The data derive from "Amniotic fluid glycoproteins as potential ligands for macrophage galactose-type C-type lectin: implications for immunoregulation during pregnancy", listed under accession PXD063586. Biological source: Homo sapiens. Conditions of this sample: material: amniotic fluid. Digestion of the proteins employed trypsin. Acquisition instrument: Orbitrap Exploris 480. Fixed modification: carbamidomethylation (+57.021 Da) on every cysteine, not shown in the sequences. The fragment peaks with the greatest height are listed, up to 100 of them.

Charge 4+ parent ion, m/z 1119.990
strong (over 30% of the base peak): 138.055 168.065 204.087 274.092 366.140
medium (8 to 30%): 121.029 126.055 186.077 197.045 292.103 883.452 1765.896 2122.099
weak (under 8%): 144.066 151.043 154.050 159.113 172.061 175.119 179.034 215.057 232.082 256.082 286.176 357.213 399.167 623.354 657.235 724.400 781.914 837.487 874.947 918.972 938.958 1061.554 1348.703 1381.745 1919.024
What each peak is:
- ox HexNAc fragment, 138.055
- ox HexNAc fragment, 144.066
- a2+, 159.113
- ox HexNAc-2H2O, 168.065
- y1+, 175.119
- ox HexNAc-H2O, 186.077
- ox HexNAc, 204.087
- b3+, 286.176
- b4+, 357.213
- ox HexHexNAc, 366.140
- y5+, 623.354
- y6+, 724.400
- y15++, 781.914
- y7+, 837.487
- Y1++, 1061.554
- Y0+, 1919.024
- Y1+, 2122.099
Proposed peptide: SVVAPATDGGLNLTSTFLR, glycosylated (about 2556 Da of glycan, composition uncertain), taking the precursor as the M+2 isotope peak
Chance of being right: 90%
Not ruled out: none close
Measured neutral mass: 4475.931 Da